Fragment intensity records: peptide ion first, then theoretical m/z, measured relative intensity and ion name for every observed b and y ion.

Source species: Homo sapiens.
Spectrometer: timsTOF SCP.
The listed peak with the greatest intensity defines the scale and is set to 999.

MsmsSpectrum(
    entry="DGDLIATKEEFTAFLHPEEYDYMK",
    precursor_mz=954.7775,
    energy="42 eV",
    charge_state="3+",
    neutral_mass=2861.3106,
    x=np.array([288.08,401.17,441.22,514.25,606.26,660.82,662.80,826.41,943.47,960.43,977.39,1007.99,1072.51,1074.44,1175.04,1211.56,1320.63,1538.74]),
    RelativeIntensity=np.array([590,563,154,557,865,999,825,684,751,718,268,979,543,597,791,402,590,248]),
    ion=["b3","b4","y3","b5","y9²⁺","b12²⁺","y10²⁺","b15²⁺","b9","y15²⁺","y7","b18²⁺","b10","y8","y19²⁺","b21²⁺","b12","b14"]
)

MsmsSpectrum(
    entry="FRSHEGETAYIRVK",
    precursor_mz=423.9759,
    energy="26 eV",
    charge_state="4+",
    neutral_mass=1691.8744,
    x=np.array([264.64,304.18,329.16,339.72,357.67,375.24,391.21,402.28,422.19,425.76,472.71,490.28,508.23,515.37,518.79,528.27,583.31,657.31,678.43,714.33,749.47,843.37,850.51,944.42,979.56,1015.46,1036.58,1178.52]),
    RelativeIntensity=np.array([117,80,180,115,263,95,77,428,417,116,169,122,83,999,93,332,82,82,464,113,181,79,229,9,51,89,75,56]),
    ion=["b4²⁺","b2","b5²⁺","y5²⁺","b6²⁺","y6²⁺","b3","y3","b7²⁺","y7²⁺","b8²⁺","y8²⁺","b9²⁺","y4","y9²⁺","b4","y10²⁺","b5","y5","b6","y6","b7","y7","b8","y8","b9","y9","b10"]
)

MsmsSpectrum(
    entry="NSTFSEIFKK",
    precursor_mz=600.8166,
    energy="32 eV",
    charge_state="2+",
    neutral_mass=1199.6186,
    x=np.array([275.21,535.36,664.40,751.43,898.50,999.55]),
    RelativeIntensity=np.array([999,696,726,969,676,91]),
    ion=["y2","y4","y5","y6","y7","y8"]
)